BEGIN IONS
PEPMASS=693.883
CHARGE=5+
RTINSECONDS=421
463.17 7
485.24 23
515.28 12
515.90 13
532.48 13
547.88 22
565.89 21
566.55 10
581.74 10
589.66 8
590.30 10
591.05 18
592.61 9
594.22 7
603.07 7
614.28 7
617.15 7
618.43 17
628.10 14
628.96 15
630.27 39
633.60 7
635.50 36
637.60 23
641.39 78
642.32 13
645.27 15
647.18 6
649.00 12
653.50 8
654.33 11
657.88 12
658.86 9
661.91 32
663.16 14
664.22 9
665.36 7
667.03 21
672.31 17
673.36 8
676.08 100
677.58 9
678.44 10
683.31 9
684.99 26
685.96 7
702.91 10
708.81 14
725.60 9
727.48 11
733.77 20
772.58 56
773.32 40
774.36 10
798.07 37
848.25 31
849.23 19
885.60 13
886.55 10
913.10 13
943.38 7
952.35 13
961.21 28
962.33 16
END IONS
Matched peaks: 641.39 (y17+++) | 798.07 (y14++) | 848.25 (y15++) | 913.10 (y16++) | 943.38 (y8-H2O+)
Interpretation: [TMT6plex]-C[Carbamidomethyl]SC[Carbamidomethyl]HGHSEAC[Carbamidomethyl]EPETGAC[Carbamidomethyl]QGC[Carbamidomethyl]QHHTEGPR, probability 90%
Bonds covered: 4 of 27 | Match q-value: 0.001 | Observed mass: 3464.379 Da

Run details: Sample organism: Homo sapiens. Conditions of this sample: run type: fraction series; material: hiPSC-derived pancreatic endocrine cells and adult pancreatic islets (mixed in TMT pool); extract: basic pH reversed-phase peptide fraction. enzyme=trypsin. Fragmentation was carried out by CID, with Orbitrap Fusion as the instrument. Fragment tolerance: 0.5 m/z.